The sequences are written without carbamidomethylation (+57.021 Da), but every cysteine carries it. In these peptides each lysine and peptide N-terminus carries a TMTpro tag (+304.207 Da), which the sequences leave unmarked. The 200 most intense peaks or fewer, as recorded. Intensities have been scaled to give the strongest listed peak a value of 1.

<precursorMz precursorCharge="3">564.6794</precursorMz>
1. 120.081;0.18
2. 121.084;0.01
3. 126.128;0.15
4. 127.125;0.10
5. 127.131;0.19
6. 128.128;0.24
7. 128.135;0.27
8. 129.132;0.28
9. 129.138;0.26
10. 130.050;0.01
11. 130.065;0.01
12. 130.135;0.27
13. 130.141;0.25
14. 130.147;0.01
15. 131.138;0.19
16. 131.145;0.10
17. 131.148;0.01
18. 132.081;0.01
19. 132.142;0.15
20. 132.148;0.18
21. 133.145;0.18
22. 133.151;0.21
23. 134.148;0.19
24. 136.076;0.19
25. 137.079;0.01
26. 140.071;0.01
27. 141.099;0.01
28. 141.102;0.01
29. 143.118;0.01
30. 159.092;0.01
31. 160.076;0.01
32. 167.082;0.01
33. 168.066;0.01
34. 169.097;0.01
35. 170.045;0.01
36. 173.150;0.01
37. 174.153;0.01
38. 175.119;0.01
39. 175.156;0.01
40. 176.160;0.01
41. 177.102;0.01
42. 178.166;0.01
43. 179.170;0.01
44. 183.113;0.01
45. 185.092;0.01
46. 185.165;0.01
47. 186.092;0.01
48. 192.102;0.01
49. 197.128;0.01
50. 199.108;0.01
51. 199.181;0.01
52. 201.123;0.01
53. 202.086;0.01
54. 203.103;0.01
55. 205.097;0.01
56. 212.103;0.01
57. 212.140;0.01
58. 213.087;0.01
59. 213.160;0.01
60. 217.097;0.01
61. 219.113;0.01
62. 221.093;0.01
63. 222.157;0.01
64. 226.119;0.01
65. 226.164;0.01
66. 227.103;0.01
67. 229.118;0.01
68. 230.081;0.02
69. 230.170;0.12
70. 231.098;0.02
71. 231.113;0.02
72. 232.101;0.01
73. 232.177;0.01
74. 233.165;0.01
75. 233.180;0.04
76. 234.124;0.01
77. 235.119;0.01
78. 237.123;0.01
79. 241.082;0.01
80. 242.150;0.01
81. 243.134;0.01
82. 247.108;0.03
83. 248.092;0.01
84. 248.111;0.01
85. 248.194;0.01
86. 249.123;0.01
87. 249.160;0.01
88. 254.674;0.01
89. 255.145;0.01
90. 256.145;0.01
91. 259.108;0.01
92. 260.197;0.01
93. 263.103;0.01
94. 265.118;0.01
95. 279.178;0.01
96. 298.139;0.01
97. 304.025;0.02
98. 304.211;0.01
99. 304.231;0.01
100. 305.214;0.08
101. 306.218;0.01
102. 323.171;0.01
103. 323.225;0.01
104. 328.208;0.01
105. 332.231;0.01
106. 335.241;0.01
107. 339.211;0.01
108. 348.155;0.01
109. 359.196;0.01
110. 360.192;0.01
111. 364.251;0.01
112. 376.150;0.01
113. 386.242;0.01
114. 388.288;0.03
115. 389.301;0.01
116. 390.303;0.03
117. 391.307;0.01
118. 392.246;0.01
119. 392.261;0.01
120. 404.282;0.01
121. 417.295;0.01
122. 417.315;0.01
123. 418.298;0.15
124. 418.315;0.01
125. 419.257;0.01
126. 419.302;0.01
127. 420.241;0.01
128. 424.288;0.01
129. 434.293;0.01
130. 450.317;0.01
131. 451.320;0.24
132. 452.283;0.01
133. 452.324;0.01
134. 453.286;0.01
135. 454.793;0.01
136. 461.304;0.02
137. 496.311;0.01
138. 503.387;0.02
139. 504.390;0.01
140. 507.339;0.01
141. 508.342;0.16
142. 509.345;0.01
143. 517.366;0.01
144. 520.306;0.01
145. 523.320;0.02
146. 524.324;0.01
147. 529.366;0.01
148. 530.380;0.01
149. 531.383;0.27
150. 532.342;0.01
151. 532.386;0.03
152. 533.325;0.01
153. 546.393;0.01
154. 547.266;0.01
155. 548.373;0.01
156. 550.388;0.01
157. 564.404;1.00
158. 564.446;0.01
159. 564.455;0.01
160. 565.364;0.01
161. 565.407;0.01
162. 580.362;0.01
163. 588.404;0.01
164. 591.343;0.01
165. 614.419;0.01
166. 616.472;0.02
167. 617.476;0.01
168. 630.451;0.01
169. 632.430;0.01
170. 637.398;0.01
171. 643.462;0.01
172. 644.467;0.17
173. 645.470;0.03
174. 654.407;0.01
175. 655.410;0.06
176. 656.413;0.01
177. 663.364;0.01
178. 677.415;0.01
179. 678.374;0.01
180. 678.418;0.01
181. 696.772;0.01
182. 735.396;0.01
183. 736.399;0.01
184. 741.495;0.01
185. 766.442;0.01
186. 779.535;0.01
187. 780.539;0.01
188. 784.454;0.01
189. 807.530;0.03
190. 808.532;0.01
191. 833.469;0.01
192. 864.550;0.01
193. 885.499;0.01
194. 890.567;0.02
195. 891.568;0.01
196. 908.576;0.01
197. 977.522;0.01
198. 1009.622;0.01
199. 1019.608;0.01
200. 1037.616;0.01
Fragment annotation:
- reporter ion, 129.132
- b2, 531.383
- reporter ion, 130.135
- reporter ion, 128.135
- reporter ion, 129.138
- reporter ion, 130.141
- y1, 451.320
- reporter ion, 128.128
- reporter ion, 133.151
- reporter ion, 127.131
- reporter ion, 134.148
- reporter ion, 131.138
- Y immonium, 136.076
- reporter ion, 132.148
- reporter ion, 133.145
- F immonium, 120.081
- b3, 644.467
- y2, 508.342
- reporter ion, 132.142
- b1, 418.298
- reporter ion, 126.128
- reporter ion, 131.145
- reporter ion, 127.125
- whole tag, 305.214
- y3, 655.410
- a1, 390.303
- internal YT-H2O, 247.108
- b4, 807.530
- b2 isotope, 532.386
- b3 isotope, 645.470
- a3, 616.472
- b5-H2O, 890.567
- internal TE, 231.098
- a2, 503.387
- internal TE-CO, 203.103
- y2 isotope, 509.345
- b1 isotope, 419.302
- y1 isotope, 452.324
- F immonium isotope, 121.084
- y3 isotope, 656.413
- internal TE-H2O, 213.087
- y4, 784.454
- a4, 779.535
- b4 isotope, 808.532
- Y immonium isotope, 137.079
- internal YT, 265.118
- internal YT-CO, 237.123
- internal FG, 205.097
- y4-H2O, 766.442
- b5, 908.576
- internal FG-CO, 177.102
- b6, 1037.616
- y5, 885.499
- b5-H2O isotope, 891.568
- y1²⁺, 226.164
- b6-H2O, 1019.608
- a3 isotope, 617.476
- y2²⁺, 254.674
- whole tag isotope, 306.218
- reporter ion, 131.148
- internal YT-H2O isotope, 248.111
- y3²⁺, 328.208
- a4 isotope, 780.539
- y1-NH3, 434.293
- reporter ion, 130.147
- a1 isotope, 391.307
- a2 isotope, 504.390
- internal TE isotope, 232.101
- y3-H2O, 637.398
- a6, 1009.622
Best match: LLIYTEFGK, probability 0.99
Intensity explained: 74% | Cleavages seen: 8 of 8 | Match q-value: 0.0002 | Protein: Homogentisate 1,2-dioxygenase (Hgd, A6IR88) | Organism: Rattus norvegicus | Residues whose order the peaks leave open: none

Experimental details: Source organism: Rattus norvegicus. Experimental condition: strain: Wistar (RjHan:WI), male; material: liver; fraction: 1. Proteins were digested with trypsin. Precursors were fragmented using HCD; instrument: Q Exactive HF.